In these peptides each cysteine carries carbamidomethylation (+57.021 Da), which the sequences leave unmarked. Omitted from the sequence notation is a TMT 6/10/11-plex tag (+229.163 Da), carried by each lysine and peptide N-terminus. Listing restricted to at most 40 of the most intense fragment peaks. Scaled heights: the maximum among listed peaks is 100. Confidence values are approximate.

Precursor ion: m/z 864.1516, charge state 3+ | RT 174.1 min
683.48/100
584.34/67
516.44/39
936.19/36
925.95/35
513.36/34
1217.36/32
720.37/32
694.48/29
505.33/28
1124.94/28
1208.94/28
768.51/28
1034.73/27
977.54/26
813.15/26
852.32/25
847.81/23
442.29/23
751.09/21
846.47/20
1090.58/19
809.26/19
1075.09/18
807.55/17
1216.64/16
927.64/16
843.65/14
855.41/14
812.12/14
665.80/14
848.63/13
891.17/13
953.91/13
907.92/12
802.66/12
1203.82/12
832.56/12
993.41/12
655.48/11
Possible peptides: {"LVYDQELLGPSDKSEAVLR": "99%"}
Modifications: only the fixed ones
Formula: C110[13C]8H194N26[15N]2O36
Calculated monoisotopic mass: 2589.4420 Da
Bond coverage: 9 of 18
From protein: MICOS complex subunit MIC13 (Micos13, M0R719)
Location: 24-42
Observed mass: 2589.433 Da
Specificity: one end was not made by the enzyme
Marked peaks: 442.29 b2; 516.44 y7(2+); 665.80 y10(2+); 694.48 y11(2+); 720.37 b4; 751.09 y12(2+); 807.55 y13(2+); 936.19 y15(2+); 977.54 b6; 993.41 y16(2+) or b14-H2O(2+); 1075.09 y17(2+); 1090.58 b7; 1124.94 y18(2+); 1203.82 b8; 1208.94 b18(2+)

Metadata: Organism: Rattus norvegicus. Protein digestion was performed with trypsin. Fragmentation: CID; instrument: Orbitrap Fusion Lumos. Fragment tolerance: 0.5 m/z.